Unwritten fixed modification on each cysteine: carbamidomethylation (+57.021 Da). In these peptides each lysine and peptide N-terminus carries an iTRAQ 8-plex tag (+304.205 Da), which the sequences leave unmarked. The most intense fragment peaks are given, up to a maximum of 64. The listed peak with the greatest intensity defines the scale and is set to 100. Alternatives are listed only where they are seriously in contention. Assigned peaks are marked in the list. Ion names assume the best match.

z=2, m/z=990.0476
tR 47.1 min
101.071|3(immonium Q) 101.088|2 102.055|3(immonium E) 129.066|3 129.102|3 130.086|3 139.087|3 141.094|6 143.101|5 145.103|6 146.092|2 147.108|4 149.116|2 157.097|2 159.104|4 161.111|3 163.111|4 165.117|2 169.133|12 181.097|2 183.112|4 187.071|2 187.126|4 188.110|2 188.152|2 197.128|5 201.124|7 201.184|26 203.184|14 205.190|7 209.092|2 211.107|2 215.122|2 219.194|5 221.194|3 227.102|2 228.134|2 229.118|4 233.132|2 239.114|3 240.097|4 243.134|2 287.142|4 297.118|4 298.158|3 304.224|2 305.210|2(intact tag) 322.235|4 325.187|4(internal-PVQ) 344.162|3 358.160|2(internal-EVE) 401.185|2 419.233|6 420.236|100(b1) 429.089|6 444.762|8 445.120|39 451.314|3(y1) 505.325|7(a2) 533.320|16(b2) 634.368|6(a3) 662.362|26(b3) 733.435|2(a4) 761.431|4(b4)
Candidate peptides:
- DIEVEPVQQGEK: 90%
PTMs: only the fixed ones
Elemental formula: C72[13C]14H143N21[15N]2O29
Calculated mass: 1978.0832 Da
Matched intensity: 41%
Neutral mass: 1978.081 Da
Order not shown by the fragments: E5-E11

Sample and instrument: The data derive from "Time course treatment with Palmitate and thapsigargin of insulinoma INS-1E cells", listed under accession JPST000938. Biological source: Rattus rattus. Recorded for this sample: material: INS-1E insulinoma cells; strain: INS-1E. Protease for the digest: trypsin. Setup: LTQ Orbitrap Velos, HCD.